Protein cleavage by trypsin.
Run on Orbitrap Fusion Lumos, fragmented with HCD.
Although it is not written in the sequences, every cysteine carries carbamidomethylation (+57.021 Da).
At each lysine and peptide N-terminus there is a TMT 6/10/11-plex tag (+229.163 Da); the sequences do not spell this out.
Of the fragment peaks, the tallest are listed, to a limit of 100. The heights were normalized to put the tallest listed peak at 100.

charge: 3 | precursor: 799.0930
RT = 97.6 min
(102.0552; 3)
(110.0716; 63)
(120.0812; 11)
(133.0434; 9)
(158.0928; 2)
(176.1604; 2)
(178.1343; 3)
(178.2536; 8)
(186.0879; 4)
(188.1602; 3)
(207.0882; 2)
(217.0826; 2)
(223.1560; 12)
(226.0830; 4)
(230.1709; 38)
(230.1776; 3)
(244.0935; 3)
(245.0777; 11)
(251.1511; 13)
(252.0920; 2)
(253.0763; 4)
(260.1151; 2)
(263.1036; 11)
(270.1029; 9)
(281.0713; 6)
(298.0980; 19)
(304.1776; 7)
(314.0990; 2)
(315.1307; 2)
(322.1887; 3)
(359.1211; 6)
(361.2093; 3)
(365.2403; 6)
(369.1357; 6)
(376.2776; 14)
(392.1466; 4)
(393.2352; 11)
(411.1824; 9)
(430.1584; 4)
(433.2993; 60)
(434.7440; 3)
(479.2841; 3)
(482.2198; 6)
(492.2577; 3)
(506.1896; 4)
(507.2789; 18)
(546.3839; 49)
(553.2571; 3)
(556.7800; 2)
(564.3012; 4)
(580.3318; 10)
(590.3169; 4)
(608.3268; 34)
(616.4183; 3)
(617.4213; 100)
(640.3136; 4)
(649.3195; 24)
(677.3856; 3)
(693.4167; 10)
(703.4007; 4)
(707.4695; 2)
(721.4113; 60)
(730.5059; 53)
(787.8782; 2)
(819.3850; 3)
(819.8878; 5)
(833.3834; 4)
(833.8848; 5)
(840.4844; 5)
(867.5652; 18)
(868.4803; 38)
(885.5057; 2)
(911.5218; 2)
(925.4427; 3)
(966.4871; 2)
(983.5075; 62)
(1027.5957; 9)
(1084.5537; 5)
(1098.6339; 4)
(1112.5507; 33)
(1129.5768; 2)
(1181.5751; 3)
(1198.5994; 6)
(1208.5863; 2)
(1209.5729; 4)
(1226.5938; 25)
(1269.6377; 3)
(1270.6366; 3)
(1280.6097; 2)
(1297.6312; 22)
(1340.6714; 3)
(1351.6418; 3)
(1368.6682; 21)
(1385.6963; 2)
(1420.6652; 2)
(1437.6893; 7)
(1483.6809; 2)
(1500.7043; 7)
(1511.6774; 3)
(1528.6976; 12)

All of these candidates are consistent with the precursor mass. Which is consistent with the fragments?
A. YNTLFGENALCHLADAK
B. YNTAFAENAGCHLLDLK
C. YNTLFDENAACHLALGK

Choice C, YNTLFDENAACHLALGK.

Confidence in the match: confident
Peak assignments: 102.06 imm E; 110.07 imm H; 120.08 imm F; 133.04 imm C(cam); 158.09 int. NA-28; 186.09 int. NA; 217.08 int. DE-28; 223.16 int. HL-28; 226.08 int. EN-18; 230.17 intact tag; 244.09 int. EN; 245.08 int. DE; 251.15 int. HL; 263.10 int. FD; 270.10 int. CH-28; 298.10 int. CH; 315.13 int. ENA; 322.19 int. HLA; 359.12 int. DEN; 365.24 a1; 369.14 int. ACH; 376.28 y1; 392.15 int. FDE; 393.24 b1; 411.18 int. CHL; 430.16 int. DENA; 433.30 y2; 479.28 a2; 482.22 int. ACHL; 506.19 int. FDEN; 507.28 b2; 546.38 y3; 580.33 a3; 590.32 b3-18; 608.33 b3; 617.42 y4; 693.42 a4; 703.40 b4-18; 721.41 b4; 730.51 y5; 833.38 b12^2; 833.88 b12^2 isotope; 840.48 a5; 867.57 y6; 868.48 b5; 925.44 b14^2; 966.49 b6-17; 983.51 b6; 1027.60 y7; 1084.55 a7; 1098.63 y8; 1112.55 b7; 1198.60 a8; 1208.59 b8-18; 1209.57 b8-17; 1226.59 b8; 1269.64 a9; 1270.64 a9 isotope; 1280.61 b9-17; 1297.63 b9; 1340.67 a10; 1351.64 b10-17; 1368.67 b10; 1500.70 a11; 1511.68 b11-17; 1528.70 b11